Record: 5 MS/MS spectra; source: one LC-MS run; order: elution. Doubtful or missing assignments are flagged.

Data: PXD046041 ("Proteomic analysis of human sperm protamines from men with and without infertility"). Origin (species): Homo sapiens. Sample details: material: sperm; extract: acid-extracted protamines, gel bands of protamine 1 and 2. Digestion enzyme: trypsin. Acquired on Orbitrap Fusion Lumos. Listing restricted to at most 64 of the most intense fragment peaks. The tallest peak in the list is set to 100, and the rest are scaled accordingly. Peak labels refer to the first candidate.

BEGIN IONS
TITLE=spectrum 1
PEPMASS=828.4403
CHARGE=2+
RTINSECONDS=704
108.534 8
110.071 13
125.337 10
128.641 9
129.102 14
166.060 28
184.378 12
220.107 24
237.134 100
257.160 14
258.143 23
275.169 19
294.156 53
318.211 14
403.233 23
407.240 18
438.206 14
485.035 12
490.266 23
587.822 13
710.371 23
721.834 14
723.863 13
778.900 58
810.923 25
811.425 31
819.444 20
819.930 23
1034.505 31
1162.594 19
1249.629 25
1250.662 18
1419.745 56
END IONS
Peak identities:
275.169 → y2
403.233 → y4
490.266 → y5
1034.505 → y10
1162.594 → y11
1249.629 → y12
1419.745 → y14
710.371 → y14^2
778.900 → y15^2
237.134 → b2
294.156 → b3
407.240 → b4
129.102 → y1-H2O
257.160 → y2-H2O
258.143 → y2-NH3
819.444 → prec-H2O^2
819.930 → prec-NH3^2
110.071 → immonium H
Candidate: VHGLSKEQTSVSGAQK (prob. 99%)

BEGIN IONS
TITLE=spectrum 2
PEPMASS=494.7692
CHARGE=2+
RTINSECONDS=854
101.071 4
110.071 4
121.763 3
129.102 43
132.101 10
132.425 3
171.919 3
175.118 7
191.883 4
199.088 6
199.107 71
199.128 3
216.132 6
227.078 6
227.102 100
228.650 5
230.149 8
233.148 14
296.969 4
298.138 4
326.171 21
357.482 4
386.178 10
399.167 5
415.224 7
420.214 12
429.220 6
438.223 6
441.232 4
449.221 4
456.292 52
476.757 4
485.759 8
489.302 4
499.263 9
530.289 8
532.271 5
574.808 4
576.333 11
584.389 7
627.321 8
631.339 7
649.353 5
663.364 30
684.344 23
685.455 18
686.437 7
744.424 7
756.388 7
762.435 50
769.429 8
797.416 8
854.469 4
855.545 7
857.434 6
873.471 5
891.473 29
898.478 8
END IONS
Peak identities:
132.101 → y1
233.148 → y2
489.302 → y5
576.333 → y6
663.364 → y7
762.435 → y8
891.473 → y9
227.102 → b2
326.171 → b3
756.388 → b8
857.434 → b9
429.220 → b9^2
744.424 → y8-H2O
873.471 → y9-H2O
420.214 → b9-H2O^2
199.107 → a2
485.759 → prec-H2O^2
216.132 → internal-SK
Candidate: PEVSSKGATI (prob. 99%)

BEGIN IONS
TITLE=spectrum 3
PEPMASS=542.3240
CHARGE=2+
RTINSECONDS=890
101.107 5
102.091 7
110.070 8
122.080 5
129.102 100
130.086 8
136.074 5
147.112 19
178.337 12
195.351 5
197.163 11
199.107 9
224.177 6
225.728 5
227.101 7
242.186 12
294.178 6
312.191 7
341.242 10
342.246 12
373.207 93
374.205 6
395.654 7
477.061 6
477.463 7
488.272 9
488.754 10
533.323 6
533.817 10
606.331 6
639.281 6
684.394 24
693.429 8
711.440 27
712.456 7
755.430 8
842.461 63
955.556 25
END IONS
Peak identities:
147.112 → y1
373.207 → y3
294.178 → y5^2
684.394 → y6
755.430 → y7
842.461 → y8
955.556 → y9
242.186 → b2
711.440 → b7
129.102 → y1-H2O
130.086 → y1-NH3
224.177 → b2-H2O
312.191 → b3-NH3
693.429 → b7-H2O
101.107 → a1
533.323 → prec-H2O^2
533.817 → prec-NH3^2
199.107 → internal-PT
227.101 → internal-PE
Candidate: KLSAPTIPEK (prob. 99%)

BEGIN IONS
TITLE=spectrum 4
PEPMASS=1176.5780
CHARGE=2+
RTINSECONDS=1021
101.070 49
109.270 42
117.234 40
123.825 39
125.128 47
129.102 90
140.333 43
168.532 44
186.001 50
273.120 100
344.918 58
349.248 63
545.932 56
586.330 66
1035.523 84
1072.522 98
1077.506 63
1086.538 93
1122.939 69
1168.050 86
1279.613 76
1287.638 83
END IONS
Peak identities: none
Candidate: no confident match

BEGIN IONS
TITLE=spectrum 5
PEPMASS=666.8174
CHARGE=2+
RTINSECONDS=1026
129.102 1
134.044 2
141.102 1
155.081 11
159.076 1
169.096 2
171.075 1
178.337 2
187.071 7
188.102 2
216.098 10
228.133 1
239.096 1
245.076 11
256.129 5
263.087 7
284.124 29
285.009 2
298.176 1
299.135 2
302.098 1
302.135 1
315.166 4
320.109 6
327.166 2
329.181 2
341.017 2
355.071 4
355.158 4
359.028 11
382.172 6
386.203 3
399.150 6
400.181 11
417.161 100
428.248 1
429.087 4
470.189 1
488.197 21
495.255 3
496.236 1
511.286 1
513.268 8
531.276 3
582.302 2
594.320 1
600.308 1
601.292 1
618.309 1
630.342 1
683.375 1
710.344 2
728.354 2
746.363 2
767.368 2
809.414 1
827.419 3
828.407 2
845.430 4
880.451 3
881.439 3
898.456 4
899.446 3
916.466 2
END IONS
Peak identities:
134.044 → y1
263.087 → y2
320.109 → y3
417.161 → y4
488.197 → y5
216.098 → b2
531.276 → b5
618.309 → b6
746.363 → b7
845.430 → b8
916.466 → b9
245.076 → y2-H2O
302.098 → y3-H2O
399.150 → y4-H2O
470.189 → y5-H2O
299.135 → b3-H2O
400.181 → b4-H2O
513.268 → b5-H2O
728.354 → b7-H2O
827.419 → b8-H2O
828.407 → b8-NH3
898.456 → b9-H2O
899.446 → b9-NH3
188.102 → a2
141.102 → internal-AP-CO
155.081 → internal-PG
159.076 → internal-GE-CO
169.096 → internal-AP
187.071 → internal-GE
228.133 → internal-QV
284.124 → internal-PGE
315.166 → internal-SQV
329.181 → internal-ISQ
355.158 → internal-APGE
386.203 → internal-SQVA
428.248 → internal-ISQV
Candidate: NTTTISQVAPGED (prob. 99%)